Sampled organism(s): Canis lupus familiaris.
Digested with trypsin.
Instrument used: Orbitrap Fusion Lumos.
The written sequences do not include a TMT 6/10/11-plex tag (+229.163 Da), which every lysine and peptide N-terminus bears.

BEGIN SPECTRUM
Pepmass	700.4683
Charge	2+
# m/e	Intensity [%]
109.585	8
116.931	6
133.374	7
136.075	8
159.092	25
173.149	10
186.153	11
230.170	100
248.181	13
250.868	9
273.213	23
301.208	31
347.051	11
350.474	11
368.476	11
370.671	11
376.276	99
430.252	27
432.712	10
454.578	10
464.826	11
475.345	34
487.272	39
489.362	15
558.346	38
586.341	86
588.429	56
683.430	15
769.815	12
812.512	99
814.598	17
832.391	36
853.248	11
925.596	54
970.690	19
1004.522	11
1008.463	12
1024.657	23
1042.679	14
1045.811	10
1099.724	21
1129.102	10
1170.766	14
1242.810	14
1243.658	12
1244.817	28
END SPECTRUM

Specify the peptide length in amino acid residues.
Number of residues: 9.

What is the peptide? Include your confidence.
* AEGVLLLVK (confidence 99%)

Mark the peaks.
ion	m/z
whole tag	230.17
a1	273.21
b1	301.21
y1	376.28
b2	430.25
y2	475.35
b3	487.27
a4	558.35
b4	586.34
y3	588.43
b6	812.51
y5	814.60
b7	925.60
y7	970.69
b8	1024.66
y8	1099.72

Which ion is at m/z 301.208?
m/z 301.208 is identified as b1, representing the first residue (A), charge 1+.

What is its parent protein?
Poly [ADP-ribose] polymerase (PARP4, A0A8C0P5J2), residues 295 to 303; it is shared, with other genes numbering 1.